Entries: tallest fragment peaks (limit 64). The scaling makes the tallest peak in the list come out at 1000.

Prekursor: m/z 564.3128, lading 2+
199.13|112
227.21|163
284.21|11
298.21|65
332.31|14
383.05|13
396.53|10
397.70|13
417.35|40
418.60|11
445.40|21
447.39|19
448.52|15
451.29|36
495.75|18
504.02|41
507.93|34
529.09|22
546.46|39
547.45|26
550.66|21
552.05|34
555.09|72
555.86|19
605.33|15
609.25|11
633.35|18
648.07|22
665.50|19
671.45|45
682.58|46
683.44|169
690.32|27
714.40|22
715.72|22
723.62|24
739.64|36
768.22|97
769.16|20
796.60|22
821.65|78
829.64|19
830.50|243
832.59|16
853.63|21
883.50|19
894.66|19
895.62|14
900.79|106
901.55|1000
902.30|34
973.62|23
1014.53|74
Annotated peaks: y2 +EK[Label:13C(6)15N(2)] (284.21); y6 (683.44); y7 +F (830.50); y8 +A (901.55); y8++ (451.29); y9 +L (1014.53); y9++ (507.93); b2 +IL (227.21); b3 +A (298.21); b4 +F (445.40); b9 (973.62); b7-NH3 (714.40); a2 (199.13); a4 (417.35)
Proposed sequence: ILAFDGNLEK[Label:13C(6)15N(2)] (0.99)
Modifications: a heavy SILAC label on K10
Error: -0.3 ppm
Share of listed intensity explained: 64%
Bonds covered: 6 of 9
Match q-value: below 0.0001
From protein: Hydrolase, haloacid dehalogenase-like protein (NWMN_0521, A0A0H3KEM4)
Position in protein: 171-180
Residues whose order the peaks leave open: D5-L8

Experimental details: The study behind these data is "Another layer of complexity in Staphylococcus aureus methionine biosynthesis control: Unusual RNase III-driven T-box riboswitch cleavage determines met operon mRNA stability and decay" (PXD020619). Source species: Staphylococcus aureus subsp. aureus str. Newman. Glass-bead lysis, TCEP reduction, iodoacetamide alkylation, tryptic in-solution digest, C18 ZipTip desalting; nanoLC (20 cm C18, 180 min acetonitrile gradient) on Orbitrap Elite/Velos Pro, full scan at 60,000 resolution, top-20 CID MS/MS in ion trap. Conditions of this sample: strain: Newman; material: cells; medium: chemically defined medium without methionine; treatment: methionine addition after methionine deprivation; dose: 10 mM methionine. Protease used: trypsin. Low-resolution MS/MS; allow 0.5 m/z on fragment masses.